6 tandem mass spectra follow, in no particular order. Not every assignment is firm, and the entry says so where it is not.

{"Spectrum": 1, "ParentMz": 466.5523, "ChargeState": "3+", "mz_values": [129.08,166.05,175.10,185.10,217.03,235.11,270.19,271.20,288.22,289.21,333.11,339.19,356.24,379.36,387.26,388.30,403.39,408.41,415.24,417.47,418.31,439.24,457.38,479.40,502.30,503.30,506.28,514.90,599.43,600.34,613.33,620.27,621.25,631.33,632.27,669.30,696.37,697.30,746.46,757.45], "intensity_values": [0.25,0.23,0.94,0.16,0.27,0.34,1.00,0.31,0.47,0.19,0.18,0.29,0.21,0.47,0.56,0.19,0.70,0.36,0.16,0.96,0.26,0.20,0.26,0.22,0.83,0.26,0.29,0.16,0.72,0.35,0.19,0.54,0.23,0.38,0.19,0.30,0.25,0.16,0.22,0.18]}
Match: RLS[+79.9663]QSDEDVIR - 0.70 / RLSQS[+79.9663]DEDVIR - 0.30
These differ only in where the modification sits.
Fragment annotation for the first candidate: [(129.08, "a1"), (175.10, "y1"), (270.19, "b2"), (288.22, "y2"), (339.19, "b3-H3PO4"), (387.26, "y3"), (388.30, "y3 M+1"), (417.47, "y7(2+)"), (457.38, "b8-H3PO4(2+)"), (502.30, "y4"), (503.30, "y4 M+1"), (506.28, "b8(2+)"), (631.33, "y5"), (632.27, "y5 M+1"), (669.30, "b6-H3PO4"), (746.46, "y6")]

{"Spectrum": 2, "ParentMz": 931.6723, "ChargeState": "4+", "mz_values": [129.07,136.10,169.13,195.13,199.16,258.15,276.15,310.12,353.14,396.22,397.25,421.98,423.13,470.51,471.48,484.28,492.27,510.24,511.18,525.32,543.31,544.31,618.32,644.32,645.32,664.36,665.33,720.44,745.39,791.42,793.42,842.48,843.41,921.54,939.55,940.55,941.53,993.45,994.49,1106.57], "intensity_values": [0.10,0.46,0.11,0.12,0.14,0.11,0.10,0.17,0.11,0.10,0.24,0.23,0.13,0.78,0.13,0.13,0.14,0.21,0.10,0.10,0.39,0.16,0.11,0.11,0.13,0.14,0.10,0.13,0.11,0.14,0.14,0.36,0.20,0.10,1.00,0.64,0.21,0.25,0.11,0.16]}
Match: unknown

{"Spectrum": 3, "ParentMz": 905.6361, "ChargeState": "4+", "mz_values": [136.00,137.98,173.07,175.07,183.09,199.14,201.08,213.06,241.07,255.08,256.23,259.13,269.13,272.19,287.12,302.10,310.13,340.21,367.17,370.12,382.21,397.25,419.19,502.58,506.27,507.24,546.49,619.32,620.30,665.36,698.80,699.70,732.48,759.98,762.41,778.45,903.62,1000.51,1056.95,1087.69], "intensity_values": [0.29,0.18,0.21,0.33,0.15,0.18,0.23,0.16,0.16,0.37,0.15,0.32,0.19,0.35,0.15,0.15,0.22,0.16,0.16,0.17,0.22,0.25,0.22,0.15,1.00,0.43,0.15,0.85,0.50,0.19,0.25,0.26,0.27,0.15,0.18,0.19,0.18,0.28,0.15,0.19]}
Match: no confident match

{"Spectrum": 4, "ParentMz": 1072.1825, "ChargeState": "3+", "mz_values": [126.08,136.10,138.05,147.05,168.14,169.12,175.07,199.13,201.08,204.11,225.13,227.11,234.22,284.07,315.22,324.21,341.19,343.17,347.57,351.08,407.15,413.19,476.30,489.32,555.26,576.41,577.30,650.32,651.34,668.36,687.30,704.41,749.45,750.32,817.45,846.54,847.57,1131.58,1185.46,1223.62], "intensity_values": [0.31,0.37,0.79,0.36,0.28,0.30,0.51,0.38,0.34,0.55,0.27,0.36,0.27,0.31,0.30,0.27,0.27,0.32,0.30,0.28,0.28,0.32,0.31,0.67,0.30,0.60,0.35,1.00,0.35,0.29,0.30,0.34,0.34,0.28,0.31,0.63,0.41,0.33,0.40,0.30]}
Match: unknown

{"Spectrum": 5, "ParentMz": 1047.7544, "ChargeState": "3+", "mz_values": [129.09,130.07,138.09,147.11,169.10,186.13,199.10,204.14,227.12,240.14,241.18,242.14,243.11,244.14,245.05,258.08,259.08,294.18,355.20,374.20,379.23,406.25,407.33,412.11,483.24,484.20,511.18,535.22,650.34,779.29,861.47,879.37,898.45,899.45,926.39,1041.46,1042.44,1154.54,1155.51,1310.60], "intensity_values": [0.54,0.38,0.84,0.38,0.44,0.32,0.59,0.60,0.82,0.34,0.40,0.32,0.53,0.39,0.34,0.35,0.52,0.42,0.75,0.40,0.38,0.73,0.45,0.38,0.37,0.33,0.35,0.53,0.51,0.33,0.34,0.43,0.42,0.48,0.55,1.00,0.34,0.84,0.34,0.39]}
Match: not identified

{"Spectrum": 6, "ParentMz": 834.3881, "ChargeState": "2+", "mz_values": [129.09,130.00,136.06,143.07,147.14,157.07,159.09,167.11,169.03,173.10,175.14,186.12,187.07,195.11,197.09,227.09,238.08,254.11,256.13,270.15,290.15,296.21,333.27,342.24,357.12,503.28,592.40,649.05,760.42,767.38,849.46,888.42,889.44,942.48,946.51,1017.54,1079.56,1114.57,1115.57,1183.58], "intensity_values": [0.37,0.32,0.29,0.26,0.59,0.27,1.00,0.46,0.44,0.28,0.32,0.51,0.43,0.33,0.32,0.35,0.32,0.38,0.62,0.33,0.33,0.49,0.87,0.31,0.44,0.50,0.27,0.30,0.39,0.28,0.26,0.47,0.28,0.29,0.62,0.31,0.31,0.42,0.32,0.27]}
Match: VSSLS[+79.9663]PEQEQGLWK - 0.95
Theoretical neutral mass: 1666.7604 Da; Precursor error: +0.8 ppm
Fragment annotation: [(129.09, "y1-H2O"), (147.14, "y1"), (169.03, "b2-H2O"), (256.13, "b3-H2O"), (333.27, "y2"), (503.28, "y4"), (592.40, "y10-H3PO4(2+)"), (649.05, "y11-H3PO4(2+)"), (760.42, "y6"), (888.42, "y7"), (889.44, "y7 M+1"), (1017.54, "y8"), (1114.57, "y9"), (1115.57, "y9 M+1"), (1183.58, "y10-H3PO4")]

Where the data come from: The origin of the sample is Mus musculus. Instrument | Orbitrap Fusion Lumos. Expect fragment mass errors of up to 0.5 m/z.